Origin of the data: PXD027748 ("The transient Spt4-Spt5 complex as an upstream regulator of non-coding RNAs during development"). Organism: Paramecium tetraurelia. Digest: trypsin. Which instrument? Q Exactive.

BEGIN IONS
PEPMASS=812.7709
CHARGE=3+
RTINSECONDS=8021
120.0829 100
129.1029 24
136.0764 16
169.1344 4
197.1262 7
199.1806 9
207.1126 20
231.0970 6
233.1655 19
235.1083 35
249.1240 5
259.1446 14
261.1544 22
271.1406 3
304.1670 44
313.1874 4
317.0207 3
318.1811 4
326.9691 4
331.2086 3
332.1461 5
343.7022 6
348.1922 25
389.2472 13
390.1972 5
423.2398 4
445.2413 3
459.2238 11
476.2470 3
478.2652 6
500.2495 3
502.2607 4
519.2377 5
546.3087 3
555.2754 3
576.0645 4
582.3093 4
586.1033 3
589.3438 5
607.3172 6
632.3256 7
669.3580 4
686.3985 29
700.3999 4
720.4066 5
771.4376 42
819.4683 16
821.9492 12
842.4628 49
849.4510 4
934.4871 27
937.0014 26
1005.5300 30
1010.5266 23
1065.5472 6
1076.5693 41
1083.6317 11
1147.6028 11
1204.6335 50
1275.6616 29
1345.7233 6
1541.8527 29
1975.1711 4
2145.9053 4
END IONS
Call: VGFIFTETPVFDLKPIIEENK (prob. 99%)
Modified residues: none
Molecular formula: C116H178N24O33
Calculated monoisotopic mass: 2435.2988 Da
Intensity explained: 49%
Cleavages seen: 12 of 20
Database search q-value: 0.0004
Protein's organism: Paramecium tetraurelia
Observed mass: 2435.291 Da
Order not fixed by the main ion series: V1-F3, T6-E7, P9-V10, F11-D12, L13-K14, P15-I16, N20-K21
Peak assignments:
Imm-F	120.08
y7	842.46
b3	304.17
y13^2	771.44
y13	1541.85
y16^2	937.00
a2	129.10
y17^2	1010.53
y2	261.15
y14^2	821.95
y9	1083.63
internal-PVFD	459.22
internal-PV	197.13
y5	632.33
y11	1345.72
internal-TE	231.10
y4	519.24
y3	390.20
internal-TET	332.15
internal-FT	249.12
internal-PVFDLK	700.40
internal-GFI	318.18
internal-PIIEE	582.31
internal-PV-28	169.13
internal-TPVF	445.24
b5-18	546.31